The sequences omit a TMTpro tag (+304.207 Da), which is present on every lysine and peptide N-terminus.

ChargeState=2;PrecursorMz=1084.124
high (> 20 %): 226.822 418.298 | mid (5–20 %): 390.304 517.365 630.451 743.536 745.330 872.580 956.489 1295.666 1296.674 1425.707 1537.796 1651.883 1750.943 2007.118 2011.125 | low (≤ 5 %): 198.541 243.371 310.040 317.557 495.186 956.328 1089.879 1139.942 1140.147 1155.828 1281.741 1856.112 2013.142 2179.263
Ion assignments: 956.49 = y9, 1295.67 = y12, 1537.80 = y14, 418.30 = b1, 517.37 = b2, 630.45 = b3, 743.54 = b4, 872.58 = b5, 390.30 = a1, 1296.67 = y12+i
Match: IVLIEPEIPQNTGNIGR (90%)
PTMs: only the fixed ones | Backbone bonds with an ion: 6 of 16 | Taxon: Bdellovibrio bacteriovorus | Observed mass: 2166.233 Da | Order not shown by the fragments: P6-I8, P9-R17

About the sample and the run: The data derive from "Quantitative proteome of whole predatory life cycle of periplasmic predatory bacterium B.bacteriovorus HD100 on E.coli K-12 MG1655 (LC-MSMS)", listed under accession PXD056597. organism=Bdellovibrio bacteriovorus HD100. Sample details: strain: HD100 and K-12 MG1655; material: cell pellet; genotype: wild type; medium: Ca/HEPES buffer. Proteolysis was carried out with trypsin. Acquisition instrument: Orbitrap Fusion Lumos.